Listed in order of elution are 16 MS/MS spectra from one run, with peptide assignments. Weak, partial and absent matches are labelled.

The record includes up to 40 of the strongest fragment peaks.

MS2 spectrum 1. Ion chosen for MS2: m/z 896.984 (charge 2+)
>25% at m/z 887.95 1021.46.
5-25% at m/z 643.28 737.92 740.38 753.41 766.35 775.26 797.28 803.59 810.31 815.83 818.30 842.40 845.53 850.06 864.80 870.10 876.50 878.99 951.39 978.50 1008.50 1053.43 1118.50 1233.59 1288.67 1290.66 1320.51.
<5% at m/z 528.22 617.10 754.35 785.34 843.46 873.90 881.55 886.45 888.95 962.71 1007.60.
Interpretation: [TMT6plex]-GP[Oxidation]SGP[Oxidation]QGPGGPP[Oxidation]GPK[TMT6plex]
How sure: weak, 60%
Other possibilities: -
Precursor neutral mass: 1791.953 Da
Peak labels:
643.28: y4
740.38: y5
785.34: b6
797.28: y6
842.40: b7
843.46: b7 isotope
887.95: parent-H2O(2+)
951.39: y8
978.50: b9-H2O
1008.50: y9
1053.43: b10
1118.50: y10-H2O
1320.51: b13

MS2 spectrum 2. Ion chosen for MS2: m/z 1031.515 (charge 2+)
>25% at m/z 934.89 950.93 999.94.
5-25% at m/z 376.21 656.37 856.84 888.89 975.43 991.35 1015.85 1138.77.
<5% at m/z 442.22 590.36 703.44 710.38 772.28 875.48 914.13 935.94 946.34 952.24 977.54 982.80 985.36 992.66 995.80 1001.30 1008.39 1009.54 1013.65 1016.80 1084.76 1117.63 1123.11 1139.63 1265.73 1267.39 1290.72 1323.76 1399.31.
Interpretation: none found
Precursor neutral mass: 2061.015 Da

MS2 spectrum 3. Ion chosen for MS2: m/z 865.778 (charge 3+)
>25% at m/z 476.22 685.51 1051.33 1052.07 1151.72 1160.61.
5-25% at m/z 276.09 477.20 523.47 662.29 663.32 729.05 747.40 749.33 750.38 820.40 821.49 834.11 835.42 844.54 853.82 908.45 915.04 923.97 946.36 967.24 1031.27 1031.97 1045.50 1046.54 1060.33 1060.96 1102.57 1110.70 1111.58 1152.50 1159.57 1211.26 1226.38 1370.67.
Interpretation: [TMT6plex]-ASASGSGAQVGGPISSGSSASSVTVTR selected as M+1
How sure: weak, 60%
Other possibilities: -
Precursor neutral mass: 2594.312 Da (M+1 peak)
Peak labels:
276.09: y2
476.22: y4
477.20: y4 isotope
523.47: b10(2+)
662.29: y6
685.51: b14(2+)
729.05: b15(2+)
749.33: y7
750.38: y7 isotope
820.40: y8
835.42: b18-H2O(2+)
844.54: b18(2+)
946.36: b9
967.24: b21(2+)
1045.50: b10
1046.54: b10 isotope
1051.33: y11
1102.57: b11
1110.70: b24(2+)
1159.57: b12

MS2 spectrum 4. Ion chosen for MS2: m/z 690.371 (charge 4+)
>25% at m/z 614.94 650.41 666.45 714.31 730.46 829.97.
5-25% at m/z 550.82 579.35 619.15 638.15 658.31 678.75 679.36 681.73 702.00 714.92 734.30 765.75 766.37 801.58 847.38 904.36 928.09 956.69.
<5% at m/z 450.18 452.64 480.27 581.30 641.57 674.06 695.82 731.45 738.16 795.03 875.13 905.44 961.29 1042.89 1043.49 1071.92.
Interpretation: [TMT6plex]-GYP[Oxidation]GNIGPVGAAGAP[Oxidation]GPHGPVGP[Oxidation]AGK[TMT6plex]
How sure: very weak, 30%
Other possibilities: [TMT6plex]-GYP[Oxidation]GNIGPVGAAGAP[Oxidation]GPHGP[Oxidation]VGPAGK[TMT6plex] [very weak, 20%]; [TMT6plex]-GYP[Oxidation]GNIGPVGAAGAP[Oxidation]GP[Oxidation]HGPVGPAGK[TMT6plex] [very weak, 20%]
Precursor neutral mass: 2757.455 Da
Peak labels (top candidate):
450.18: b2
550.82: b9(2+)
579.35: b10(2+)
614.94: b11(2+)
619.15: y19(3+)
638.15: y20(3+)
650.41: b12(2+)
666.45: y12(2+)
678.75: b13(2+)
702.00: y13(2+)
714.31: b14(2+)
730.46: y14(2+)
734.30: b5
765.75: y15(2+)
801.58: y16(2+)
829.97: y17(2+)
847.38: b6
904.36: b7
905.44: b7 isotope
928.09: y19(2+)
956.69: y20(2+)
1042.89: b21(2+)

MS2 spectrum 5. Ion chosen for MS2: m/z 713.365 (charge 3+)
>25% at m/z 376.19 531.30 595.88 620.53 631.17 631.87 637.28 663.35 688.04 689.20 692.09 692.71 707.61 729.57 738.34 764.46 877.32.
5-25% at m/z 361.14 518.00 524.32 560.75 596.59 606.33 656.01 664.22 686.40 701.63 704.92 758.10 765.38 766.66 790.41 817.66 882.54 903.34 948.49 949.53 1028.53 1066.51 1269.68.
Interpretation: [TMT6plex]-LFC[Carbamidomethyl]GC[Carbamidomethyl]GHEALTGTEK[TMT6plex]
How sure: very strong, 99%
Other possibilities: -
Backbone bonds with an ion: 8 of 14
Protein's organism: Homo sapiens
Precursor neutral mass: 2137.073 Da
Peak labels:
376.19: y1
531.30: b7(2+)
595.88: b8(2+)
606.33: y3
631.17: b9(2+)
663.35: y4
664.22: y4 isotope
688.04: b10(2+)
707.61: parent-H2O(3+)
729.57: b11-H2O(2+)
738.34: b11(2+)
758.10: b12-H2O(2+)
764.46: y5
765.38: y5 isotope
766.66: b12(2+)
817.66: b13(2+)
877.32: y6
948.49: y7

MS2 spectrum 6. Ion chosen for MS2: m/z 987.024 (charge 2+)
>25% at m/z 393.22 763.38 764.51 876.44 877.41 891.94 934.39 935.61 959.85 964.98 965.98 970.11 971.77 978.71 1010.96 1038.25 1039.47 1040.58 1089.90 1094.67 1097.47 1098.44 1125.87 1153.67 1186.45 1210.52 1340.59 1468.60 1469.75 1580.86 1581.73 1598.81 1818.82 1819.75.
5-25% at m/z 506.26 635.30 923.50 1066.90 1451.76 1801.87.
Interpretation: [TMT6plex]-YLQEIYNSNN[Deamidated]QK[TMT6plex]
How sure: moderate, 70%
Other possibilities: [TMT6plex]-YLQEIYNSN[Deamidated]NQK[TMT6plex] [very weak, 20%]; [TMT6plex]-YLQEIYNSNNQ[Deamidated]K[TMT6plex] [very weak, 5%]
Protein's organism: Homo sapiens
Precursor neutral mass: 1972.033 Da
Peak labels (top candidate):
393.22: b1
506.26: b2
763.38: b4
876.44: b5
934.39: y6
1097.47: y7
1153.67: b7
1210.52: y8
1451.76: b10-H2O
1580.86: y11

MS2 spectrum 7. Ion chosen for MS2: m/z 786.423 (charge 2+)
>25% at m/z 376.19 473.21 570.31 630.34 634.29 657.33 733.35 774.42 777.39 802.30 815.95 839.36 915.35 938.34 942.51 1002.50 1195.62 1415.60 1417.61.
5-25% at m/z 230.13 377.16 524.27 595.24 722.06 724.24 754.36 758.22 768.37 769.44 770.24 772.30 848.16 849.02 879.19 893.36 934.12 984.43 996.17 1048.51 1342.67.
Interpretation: [TMT6plex]-FFAEDVGSNK[TMT6plex]
How sure: very strong, 99%
Other possibilities: -
Backbone bonds with an ion: 7 of 9
Protein's organism: Homo sapiens
Precursor neutral mass: 1570.831 Da
Peak labels:
376.19: y1
377.16: b1
473.21: y2-NH3
524.27: b2
595.24: b3
634.29: y4
724.24: b4
733.35: y5
777.39: parent-H2O(2+)
839.36: b5
938.34: b6
1048.51: y8
1195.62: y9

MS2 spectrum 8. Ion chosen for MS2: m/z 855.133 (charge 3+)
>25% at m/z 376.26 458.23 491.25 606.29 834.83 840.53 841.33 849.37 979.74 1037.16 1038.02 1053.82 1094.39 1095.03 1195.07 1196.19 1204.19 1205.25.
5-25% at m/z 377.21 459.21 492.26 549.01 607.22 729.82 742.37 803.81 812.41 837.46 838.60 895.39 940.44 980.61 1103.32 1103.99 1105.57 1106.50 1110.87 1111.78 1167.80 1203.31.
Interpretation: [TMT6plex]-IDGNLVVRPYTPISSDDDK[TMT6plex] selected as M+1
How sure: weak, 55%
Other possibilities: [TMT6plex]-IDGNLVVR[Deamidated]PYTPISSDDDK[TMT6plex] [very weak, 5%]
Precursor neutral mass: 2562.377 Da (M+1 peak)
Peak labels (top candidate):
376.26: y1
377.21: y1 isotope
458.23: b2
491.25: y2
492.26: y2 isotope
549.01: b8(2+)
606.29: y3
607.22: y3 isotope
729.82: b11(2+)
742.37: b5
812.41: y12(2+)
834.83: b13(2+)
895.39: y6
940.44: b7
1094.39: b18(2+)
1105.57: y8
1110.87: y18(2+)

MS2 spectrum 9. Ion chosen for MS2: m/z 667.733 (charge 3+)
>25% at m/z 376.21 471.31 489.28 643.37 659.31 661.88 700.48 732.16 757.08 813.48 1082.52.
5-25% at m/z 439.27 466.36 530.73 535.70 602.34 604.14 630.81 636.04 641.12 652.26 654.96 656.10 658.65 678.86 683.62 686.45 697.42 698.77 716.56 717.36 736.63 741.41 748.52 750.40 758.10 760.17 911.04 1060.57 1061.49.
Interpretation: [TMT6plex]-AGK[TMT6plex]LIEN[Deamidated]VDPEK[TMT6plex]
How sure: strong, 95%
Other possibilities: -
Backbone bonds with an ion: 4 of 11
Protein's organism: Homo sapiens
Precursor neutral mass: 2000.177 Da
Peak labels:
376.21: y1
466.36: y6(2+)
471.31: b5(2+)
530.73: y7(2+)
535.70: b6(2+)
602.34: y3
661.88: parent-H2O(3+)
697.42: b3-H2O
700.48: b9(2+)
813.48: b11(2+) or y10-H2O(2+)
1060.57: y7
1061.49: y7 isotope

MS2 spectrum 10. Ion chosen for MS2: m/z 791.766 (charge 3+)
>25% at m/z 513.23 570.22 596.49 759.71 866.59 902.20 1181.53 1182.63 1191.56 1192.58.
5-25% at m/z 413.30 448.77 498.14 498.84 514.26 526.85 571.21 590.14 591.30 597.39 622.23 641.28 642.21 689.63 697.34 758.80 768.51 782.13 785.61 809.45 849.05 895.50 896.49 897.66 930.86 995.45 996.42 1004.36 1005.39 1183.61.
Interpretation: [TMT6plex]-HRLFLVPVGEEGNANPTHR selected as M+1
How sure: moderate, 80%
Other possibilities: -
Precursor neutral mass: 2372.276 Da (M+1 peak)
Peak labels:
413.30: y3
448.77: b5(2+)
498.14: y9(2+) or b6(2+)
596.49: b8(2+)
641.28: y12(2+)
689.63: b10(2+) or y13(2+)
785.61: parent-H2O(3+)
809.45: y7
866.59: y8
896.49: b5
897.66: b5 isotope
995.45: y9
996.42: y9 isotope
1181.53: y11
1182.63: y11 isotope
1191.56: b8

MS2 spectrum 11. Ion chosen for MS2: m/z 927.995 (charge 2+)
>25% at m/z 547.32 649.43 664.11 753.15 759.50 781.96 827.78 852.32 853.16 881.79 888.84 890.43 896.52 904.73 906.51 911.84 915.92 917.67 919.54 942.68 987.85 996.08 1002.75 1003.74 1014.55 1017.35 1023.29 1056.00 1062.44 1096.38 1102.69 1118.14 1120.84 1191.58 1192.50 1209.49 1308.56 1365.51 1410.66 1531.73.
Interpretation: DHADSNIVIMLVGNK[TMT6plex]
How sure: strong, 90%
Other possibilities: -
Backbone bonds with an ion: 8 of 14
Precursor neutral mass: 1853.975 Da
Peak labels:
547.32: y3
753.15: b7
759.50: y5
852.32: b8
853.16: b8 isotope
890.43: y6
1096.38: b10
1102.69: y8
1191.58: b11-H2O
1209.49: b11
1308.56: b12
1365.51: b13
1531.73: y12

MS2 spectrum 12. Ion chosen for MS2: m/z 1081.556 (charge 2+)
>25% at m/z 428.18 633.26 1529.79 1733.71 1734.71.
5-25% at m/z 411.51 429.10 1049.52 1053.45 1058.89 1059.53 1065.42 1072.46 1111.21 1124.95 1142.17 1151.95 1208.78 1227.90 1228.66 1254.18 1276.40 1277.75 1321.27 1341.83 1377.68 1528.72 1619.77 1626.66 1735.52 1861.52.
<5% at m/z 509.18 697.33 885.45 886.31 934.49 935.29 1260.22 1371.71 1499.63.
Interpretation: [TMT6plex]-AC[Carbamidomethyl]GDSTLTQ[Deamidated]ITAGLDPVGR
How sure: weak, 55%
Other possibilities: -
Precursor neutral mass: 2161.097 Da
Peak labels:
428.18: y4
429.10: y4 isotope
633.26: b4
885.45: y9
934.49: b7
1072.46: parent-H2O(2+)
1277.75: b10
1341.83: y13
1529.79: y15
1619.77: b14
1626.66: y16-H2O
1734.71: b15
1735.52: b15 isotope

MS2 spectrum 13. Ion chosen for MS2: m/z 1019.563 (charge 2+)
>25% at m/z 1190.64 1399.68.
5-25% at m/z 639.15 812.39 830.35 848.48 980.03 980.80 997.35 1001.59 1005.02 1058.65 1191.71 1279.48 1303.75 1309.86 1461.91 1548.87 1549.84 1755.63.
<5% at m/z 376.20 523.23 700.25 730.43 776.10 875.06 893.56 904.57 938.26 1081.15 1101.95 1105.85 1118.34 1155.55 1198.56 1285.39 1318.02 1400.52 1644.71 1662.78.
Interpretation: C[Carbamidomethyl]ESISGTLPISYQLLK[TMT6plex]
How sure: very strong, 99%
Other possibilities: -
Backbone bonds with an ion: 9 of 15
Protein's organism: Homo sapiens
Precursor neutral mass: 2037.111 Da
Peak labels:
376.20: y1
730.43: y4
830.35: b8-H2O
848.48: b8
875.06: y14(2+)
893.56: y5
1058.65: b10
1190.64: y8
1191.71: y8 isotope
1303.75: y9
1461.91: y11
1548.87: y12
1644.71: b15-H2O
1662.78: b15

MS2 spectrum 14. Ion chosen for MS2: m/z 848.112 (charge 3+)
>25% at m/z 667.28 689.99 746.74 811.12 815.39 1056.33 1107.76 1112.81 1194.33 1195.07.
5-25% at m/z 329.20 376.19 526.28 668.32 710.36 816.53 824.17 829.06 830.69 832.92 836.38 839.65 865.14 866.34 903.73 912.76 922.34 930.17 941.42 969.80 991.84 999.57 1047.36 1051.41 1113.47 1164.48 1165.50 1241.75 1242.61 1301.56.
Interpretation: [TMT6plex]-VPQIPFGSSVHIEPYTELYH
How sure: very strong, 99%
Other possibilities: -
Backbone bonds with an ion: 11 of 19
Protein's organism: Homo sapiens
Precursor neutral mass: 2541.314 Da
Peak labels:
329.20: b1
526.28: a3 or y8(2+)
667.28: b4
668.32: b4 isotope
689.99: b11(2+)
746.74: b12(2+)
811.12: b13(2+)
922.34: y7
941.42: b15(2+)
991.84: b16(2+)
1051.41: y8
1056.33: b17(2+)
1107.76: y19(2+)
1112.81: b18(2+)
1164.48: y9
1165.50: y9 isotope
1194.33: b19(2+)
1241.75: b10
1242.61: b10 isotope
1301.56: y10

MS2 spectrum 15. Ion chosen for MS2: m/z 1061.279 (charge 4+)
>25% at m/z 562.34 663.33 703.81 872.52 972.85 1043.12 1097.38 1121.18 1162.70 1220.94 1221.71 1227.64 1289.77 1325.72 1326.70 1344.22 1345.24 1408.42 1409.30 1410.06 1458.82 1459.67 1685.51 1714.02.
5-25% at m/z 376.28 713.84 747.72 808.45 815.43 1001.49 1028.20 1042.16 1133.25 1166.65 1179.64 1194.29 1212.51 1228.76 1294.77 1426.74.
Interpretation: [TMT6plex]-GSETSHC[Carbamidomethyl]FTGLSPDTDYGVTVFVQTPNLEGPGVSVK[TMT6plex] selected as M+1
How sure: weak, 60%
Other possibilities: [TMT6plex]-GSETSHC[Carbamidomethyl]FTGLSPDTDYGVTVFVQ[Deamidated]TPNLEGPGVSVK[TMT6plex] [very weak, 25%]
Protein's organism: Homo sapiens
Precursor neutral mass: 4241.087 Da (M+1 peak)
Peak labels (top candidate):
376.28: y1
562.34: y3
663.33: y11(2+) or a5
703.81: b11(2+)
713.84: y12(2+)
747.72: b12(2+)
815.43: y6
872.52: y7
1001.49: y8
1043.12: b17(2+)
1121.18: b19(2+)
1162.70: b20-H2O(2+)
1212.51: b21-H2O(2+) or b21-NH3(2+)
1220.94: b21(2+)
1294.77: b22(2+)
1325.72: y11
1326.70: y11 isotope
1344.22: b23(2+)
1408.42: b24(2+)
1426.74: y12
1458.82: b25(2+)
1685.51: b29(2+)
1714.02: b30(2+)

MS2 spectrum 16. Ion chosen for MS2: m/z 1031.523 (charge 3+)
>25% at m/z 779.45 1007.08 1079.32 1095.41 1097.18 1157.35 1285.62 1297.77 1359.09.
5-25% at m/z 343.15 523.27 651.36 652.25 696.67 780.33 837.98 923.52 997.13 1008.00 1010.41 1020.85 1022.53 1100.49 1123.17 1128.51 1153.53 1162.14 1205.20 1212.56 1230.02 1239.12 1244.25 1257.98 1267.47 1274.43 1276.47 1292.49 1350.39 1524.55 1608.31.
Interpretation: [TMT6plex]-LPSTGEGTQFYLFEN[Deamidated]VDNAQQFK[TMT6plex]
How sure: very weak, 20%
Other possibilities: [TMT6plex]-LPSTGEGTQ[Deamidated]FYLFENVDNAQQFK[TMT6plex] [very weak, 10%]; [TMT6plex]-LPSTGEGTQFYLFENVDN[Deamidated]AQQFK[TMT6plex] [very weak, 5%]
Precursor neutral mass: 3091.547 Da
Peak labels (top candidate):
343.15: b1
523.27: y2
651.36: y3
779.45: y4
780.33: y4 isotope
923.52: y13(2+)
997.13: y14(2+)
1007.08: b16(2+)
1079.32: y7
1100.49: b9
1157.35: b19(2+)
1212.56: b20-H2O(2+)
1276.47: b21-H2O(2+) or y9-NH3
1285.62: b21(2+)
1359.09: b22(2+)

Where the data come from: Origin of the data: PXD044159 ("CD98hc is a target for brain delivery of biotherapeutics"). Origin (species): Homo sapiens. The study engineers an Fc-based transport vehicle binding CD98hc (SLC3A2) to carry antibodies across the blood-brain barrier, and characterises its kinetics and biodistribution in knock-in mice and cynomolgus monkeys. These runs are TMT-multiplexed proteomics of isolated brain vessels (capillaries), likely used to profile membrane transporter targets such as CD98hc at the blood-brain barrier. The runs are two TMT sets, each split into 8 high-pH fractions. Cleaved with trypsin. Instrument and fragmentation method: Orbitrap Fusion, CID. Fragments were measured at unit resolution, so match them within 0.5 m/z.